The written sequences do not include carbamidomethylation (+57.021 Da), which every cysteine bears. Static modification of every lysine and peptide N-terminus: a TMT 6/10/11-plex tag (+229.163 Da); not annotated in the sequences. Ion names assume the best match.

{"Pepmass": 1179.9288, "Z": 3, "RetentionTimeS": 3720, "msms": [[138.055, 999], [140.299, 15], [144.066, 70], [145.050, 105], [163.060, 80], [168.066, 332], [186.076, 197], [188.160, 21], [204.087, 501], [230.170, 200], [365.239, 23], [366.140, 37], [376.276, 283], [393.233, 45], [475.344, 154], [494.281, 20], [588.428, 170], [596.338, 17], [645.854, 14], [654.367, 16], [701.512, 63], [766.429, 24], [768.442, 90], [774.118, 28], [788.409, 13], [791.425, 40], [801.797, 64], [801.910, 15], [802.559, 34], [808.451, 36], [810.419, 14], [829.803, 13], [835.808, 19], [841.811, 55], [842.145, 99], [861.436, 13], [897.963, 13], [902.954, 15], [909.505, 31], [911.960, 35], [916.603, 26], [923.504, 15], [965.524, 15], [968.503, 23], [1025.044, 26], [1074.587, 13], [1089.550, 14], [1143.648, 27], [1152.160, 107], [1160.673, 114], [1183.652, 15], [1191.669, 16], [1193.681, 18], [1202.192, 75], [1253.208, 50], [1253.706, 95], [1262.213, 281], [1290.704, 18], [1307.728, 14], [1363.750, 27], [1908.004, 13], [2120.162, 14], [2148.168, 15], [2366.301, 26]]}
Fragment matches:
ox HexNAc fragment	138.06
ox HexNAc fragment	144.07
ox HexNAc-2H2O	168.07
ox HexNAc-H2O	186.08
ox HexNAc	204.09
intact tag	230.17
a1	365.24
ox HexHexNAc	366.14
y1	376.28
b1	393.23
y2	475.34
b2	494.28
y3	588.43
b10^2	645.85
y4	701.51
Y0^3	774.12
b5-NH3	791.43
b13-NH3^2	801.91
y5	802.56
b5	808.45
b13^2	810.42
Y1^3	841.81
Y1^3 iso1	842.15
Y2^3	909.51
y6	916.60
b15^2	923.50
b8-NH3	1089.55
Y0^2	1160.67
Y1^2	1262.21
b10	1290.70
Y2^2	1363.75
Proposed peptide: YTGTRPSNLAN[Glycan:HexNAc2Hex5]NTILVK with an M+1 precursor
Posterior probability: 0.90
PTMs: an N-glycan of composition HexNAc2Hex5 on N11
Molecular formula: C143[13C]8H252N28[15N]2O65
Monoisotopic mass: 3535.7545 Da
Neutral mass: 3536.765 Da (M+1 peak)
Residues whose order the peaks leave open: G3-R5, P6-A10

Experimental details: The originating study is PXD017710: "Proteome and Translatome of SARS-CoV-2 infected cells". The sample derives from Homo sapiens. The sample: run type: fraction series; material: cells; fraction: 6. The digesting enzyme was trypsin. Instrument: Q Exactive HF, HCD.